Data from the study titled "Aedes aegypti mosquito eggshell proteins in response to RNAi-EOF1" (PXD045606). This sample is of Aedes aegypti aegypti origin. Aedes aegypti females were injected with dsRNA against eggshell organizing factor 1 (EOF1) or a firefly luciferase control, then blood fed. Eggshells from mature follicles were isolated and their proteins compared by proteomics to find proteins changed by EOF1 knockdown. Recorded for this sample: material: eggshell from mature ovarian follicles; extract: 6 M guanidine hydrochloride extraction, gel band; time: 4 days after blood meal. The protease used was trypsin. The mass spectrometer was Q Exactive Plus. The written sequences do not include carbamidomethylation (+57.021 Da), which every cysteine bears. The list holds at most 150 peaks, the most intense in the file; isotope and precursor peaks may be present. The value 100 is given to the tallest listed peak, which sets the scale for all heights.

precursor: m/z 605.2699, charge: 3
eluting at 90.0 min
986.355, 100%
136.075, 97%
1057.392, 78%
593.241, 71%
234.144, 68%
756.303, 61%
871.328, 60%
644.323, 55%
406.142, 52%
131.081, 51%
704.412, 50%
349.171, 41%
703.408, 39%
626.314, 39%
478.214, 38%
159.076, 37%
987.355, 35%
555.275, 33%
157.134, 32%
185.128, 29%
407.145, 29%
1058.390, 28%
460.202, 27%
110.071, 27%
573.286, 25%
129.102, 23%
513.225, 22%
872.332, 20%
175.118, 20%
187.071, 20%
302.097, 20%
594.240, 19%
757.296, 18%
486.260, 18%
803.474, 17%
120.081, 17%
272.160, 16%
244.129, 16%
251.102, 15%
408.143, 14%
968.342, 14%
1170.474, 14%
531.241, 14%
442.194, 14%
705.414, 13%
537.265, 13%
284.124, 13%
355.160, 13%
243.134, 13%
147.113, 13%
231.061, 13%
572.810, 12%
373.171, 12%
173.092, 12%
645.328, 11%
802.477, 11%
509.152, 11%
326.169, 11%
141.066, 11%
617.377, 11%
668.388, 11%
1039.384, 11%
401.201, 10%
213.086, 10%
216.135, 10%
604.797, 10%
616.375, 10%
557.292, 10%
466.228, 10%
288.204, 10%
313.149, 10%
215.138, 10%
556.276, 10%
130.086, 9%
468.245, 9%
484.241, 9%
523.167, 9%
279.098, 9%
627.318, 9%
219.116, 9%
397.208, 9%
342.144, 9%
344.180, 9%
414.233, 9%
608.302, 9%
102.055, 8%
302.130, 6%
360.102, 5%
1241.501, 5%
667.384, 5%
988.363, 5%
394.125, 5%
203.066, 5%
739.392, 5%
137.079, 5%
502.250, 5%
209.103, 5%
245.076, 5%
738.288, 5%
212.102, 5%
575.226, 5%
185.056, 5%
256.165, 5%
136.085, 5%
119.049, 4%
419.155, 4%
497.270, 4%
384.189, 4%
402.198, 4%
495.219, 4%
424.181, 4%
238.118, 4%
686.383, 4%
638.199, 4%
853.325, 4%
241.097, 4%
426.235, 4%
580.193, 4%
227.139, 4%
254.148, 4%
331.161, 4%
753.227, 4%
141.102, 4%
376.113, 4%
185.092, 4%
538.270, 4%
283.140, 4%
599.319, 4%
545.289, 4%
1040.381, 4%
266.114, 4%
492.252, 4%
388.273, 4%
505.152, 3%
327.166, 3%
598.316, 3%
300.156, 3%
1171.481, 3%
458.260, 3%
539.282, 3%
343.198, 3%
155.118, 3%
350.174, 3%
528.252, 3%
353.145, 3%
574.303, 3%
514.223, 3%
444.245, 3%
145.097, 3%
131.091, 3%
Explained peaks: 147.11 y1 +K, 234.14 y2 +S, 349.17 y3 +D, 478.21 y4 +E, 593.24 y5 +D, 756.30 y6 +Y, 871.33 y7 +D, 986.36 y8 +D, 1057.39 y9 +A, 1170.47 y10 +L, 1241.50 y11 +A, 159.08 b2 +SA, 272.16 b3 +I, 401.20 b4 +E, 502.25 b5 +T, 573.29 b6 +A, 644.32 b7 +A, 129.10 y1-H2O, 130.09 y1-NH3, 216.14 y2-H2O, 331.16 y3-H2O, 460.20 y4-H2O, 575.23 y5-H2O, 738.29 y6-H2O, 853.33 y7-H2O, 968.34 y8-H2O, 1039.38 y9-H2O, 141.07 b2-H2O, 254.15 b3-H2O, 484.24 b5-H2O, 555.28 b6-H2O, 626.31 b7-H2O, 739.39 b8-H2O, 131.08 a2, 545.29 a6, 145.10 TA-CO internal, 157.13 AI-CO internal, 173.09 TA internal, 185.06 DS-H2O internal, 185.13 AI internal, 187.07 AD internal, 203.07 DS internal, 215.14 IE-CO internal, 231.06 DD internal, 243.13 IE internal, 244.13 TAA internal, 245.08 DE internal, 251.10 DY-CO internal, 256.17 AAL internal, 279.10 DY internal, 300.16 LAD internal, 302.10 ADD internal, 326.17 IET-H2O internal, 344.18 IET internal, 360.10 DED internal, 373.17 ETAA internal, 394.13 DDY internal, 509.15 DDYD internal, 523.17 DYDE internal, 102.06 imm. E, 136.08 imm. Y, 137.08 imm. Y 13C, 350.17 y3 13C, 556.28 b6-H2O 13C, 594.24 y5 13C, 627.32 b7-H2O 13C, 645.33 b7 13C, 872.33 y7 13C, 987.36 y8 13C, 988.36 y8 13C2, 1040.38 y9-H2O 13C, 1058.39 y9 13C, 1171.48 y10 13C
Top hit: SAIETAALADDYDEDSK
How sure: 99%
Other contenders: none found
Modified residues: none
Molecular formula: C75H116N18O34
Theoretical neutral mass: 1812.7901 Da
Bonds covered: 15 of 16
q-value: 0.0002